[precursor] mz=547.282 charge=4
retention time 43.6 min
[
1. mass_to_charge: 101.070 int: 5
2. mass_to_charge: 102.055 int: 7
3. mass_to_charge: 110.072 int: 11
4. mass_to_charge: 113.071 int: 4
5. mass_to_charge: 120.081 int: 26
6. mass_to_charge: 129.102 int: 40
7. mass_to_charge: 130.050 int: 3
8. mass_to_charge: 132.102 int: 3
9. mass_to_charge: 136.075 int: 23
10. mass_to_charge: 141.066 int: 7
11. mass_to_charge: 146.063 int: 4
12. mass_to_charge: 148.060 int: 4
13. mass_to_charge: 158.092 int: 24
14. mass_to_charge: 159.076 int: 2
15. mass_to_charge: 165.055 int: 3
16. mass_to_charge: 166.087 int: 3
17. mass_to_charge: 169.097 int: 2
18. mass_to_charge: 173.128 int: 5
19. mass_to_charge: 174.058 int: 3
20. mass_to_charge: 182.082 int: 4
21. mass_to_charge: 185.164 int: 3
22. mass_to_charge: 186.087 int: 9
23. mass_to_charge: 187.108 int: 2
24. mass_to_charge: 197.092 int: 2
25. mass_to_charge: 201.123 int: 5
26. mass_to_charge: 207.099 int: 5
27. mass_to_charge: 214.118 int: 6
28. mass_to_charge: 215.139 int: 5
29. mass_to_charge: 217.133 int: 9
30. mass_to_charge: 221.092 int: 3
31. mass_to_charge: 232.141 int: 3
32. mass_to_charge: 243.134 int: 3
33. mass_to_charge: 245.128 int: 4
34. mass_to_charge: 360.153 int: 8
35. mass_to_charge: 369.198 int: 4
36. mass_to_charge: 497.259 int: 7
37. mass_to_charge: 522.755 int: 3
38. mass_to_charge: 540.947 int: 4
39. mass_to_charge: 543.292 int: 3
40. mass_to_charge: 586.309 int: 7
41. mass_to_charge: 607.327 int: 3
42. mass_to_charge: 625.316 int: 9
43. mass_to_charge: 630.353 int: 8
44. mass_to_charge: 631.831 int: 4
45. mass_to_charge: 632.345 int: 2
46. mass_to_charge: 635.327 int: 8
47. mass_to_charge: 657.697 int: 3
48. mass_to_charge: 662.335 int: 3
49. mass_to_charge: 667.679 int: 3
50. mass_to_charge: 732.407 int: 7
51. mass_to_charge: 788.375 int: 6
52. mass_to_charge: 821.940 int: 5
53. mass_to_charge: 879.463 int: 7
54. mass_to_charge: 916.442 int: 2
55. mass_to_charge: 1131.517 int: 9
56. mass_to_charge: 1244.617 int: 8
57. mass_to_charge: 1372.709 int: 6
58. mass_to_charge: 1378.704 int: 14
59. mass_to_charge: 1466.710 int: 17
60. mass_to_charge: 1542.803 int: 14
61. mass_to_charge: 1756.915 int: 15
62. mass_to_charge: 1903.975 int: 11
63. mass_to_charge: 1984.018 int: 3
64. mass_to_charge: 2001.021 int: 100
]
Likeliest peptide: NAPFDVGIKLSGAQYQQHGR
ID confidence: near certain, 99%
Mods: none
Bond coverage: 14 of 19
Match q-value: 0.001
Fragment matches: 2001.021 -> y18, 120.081 -> Imm-F, 158.092 -> a2, 136.075 -> Imm-Y, 1756.915 -> y16, 1542.803 -> y14, 1903.975 -> y17, 110.072 -> Imm-H, 1131.517 -> y10, 625.316 -> y5, 186.087 -> b2, 217.133 -> internal PF-CO, 360.153 -> internal PFD, 1244.617 -> y11, 635.327 -> y17^3+, 586.309 -> y16^3+, 497.259 -> y4, 788.375 -> y6, 1372.709 -> y12, 173.128 -> internal LS-CO, 101.070 -> Imm-Q, 201.123 -> internal LS, 369.198 -> y3, 245.128 -> internal PF, 232.141 -> y2, 1984.018 -> y18-NH3, 522.755 -> y9^2+, 667.679 -> y18^3+, 169.097 -> internal AP, 916.442 -> y7

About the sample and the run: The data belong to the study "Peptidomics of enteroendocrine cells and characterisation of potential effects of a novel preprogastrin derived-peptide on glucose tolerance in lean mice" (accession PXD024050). Sampled organism(s): Mus musculus. Keep in mind that nobody digested this sample with a protease before measuring it. The mass spectrometer was Q Exactive.